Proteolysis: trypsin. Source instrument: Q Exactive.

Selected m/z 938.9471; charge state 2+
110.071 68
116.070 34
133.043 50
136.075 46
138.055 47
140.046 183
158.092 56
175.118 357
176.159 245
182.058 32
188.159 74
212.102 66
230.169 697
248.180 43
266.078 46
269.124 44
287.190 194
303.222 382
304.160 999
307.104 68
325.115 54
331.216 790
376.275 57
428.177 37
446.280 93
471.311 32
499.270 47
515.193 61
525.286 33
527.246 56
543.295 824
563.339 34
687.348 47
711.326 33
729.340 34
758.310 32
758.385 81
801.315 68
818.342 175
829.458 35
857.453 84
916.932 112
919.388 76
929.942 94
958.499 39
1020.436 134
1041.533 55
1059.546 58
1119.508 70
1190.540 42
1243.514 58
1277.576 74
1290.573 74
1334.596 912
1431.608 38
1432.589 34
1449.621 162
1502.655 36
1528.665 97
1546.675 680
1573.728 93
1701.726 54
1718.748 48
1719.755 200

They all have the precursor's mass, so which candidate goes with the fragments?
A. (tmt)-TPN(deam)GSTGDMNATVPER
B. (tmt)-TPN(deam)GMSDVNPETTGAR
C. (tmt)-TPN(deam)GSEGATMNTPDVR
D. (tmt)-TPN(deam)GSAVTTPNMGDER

Candidate D, (tmt)-TPN(deam)GSAVTTPNMGDER. Per candidate, the matched b and y ions number 11 for A, 7 for B, 10 for C and 19 for D.

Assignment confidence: almost certain, 99%
Fragment annotation: y1-NH3 (158.092), y1 (175.118), internal PN (212.102), whole tag (230.169), a1 (303.222), y2 (304.160), b1 (331.216), internal PN(deam)GSA (428.177), internal PNMGD (515.193), b3-H2O (525.286), internal PN(deam)GSAV (527.246), b3 (543.295), b5 (687.348), b6 (758.385), y7-NH3 (801.315), y7 (818.342), a7 (829.458), b7 (857.453), y8 (919.388), prec-H2O²⁺ (929.942), b8 (958.499), y9 (1020.436), b9-H2O (1041.533), b9 (1059.546), y10 (1119.508), y11 (1190.540), y12 (1277.576), y13 (1334.596), y14-H2O (1431.608), y14-NH3 (1432.589), y14 (1449.621), y15-H2O (1528.665), y15 (1546.675), b14 (1573.728)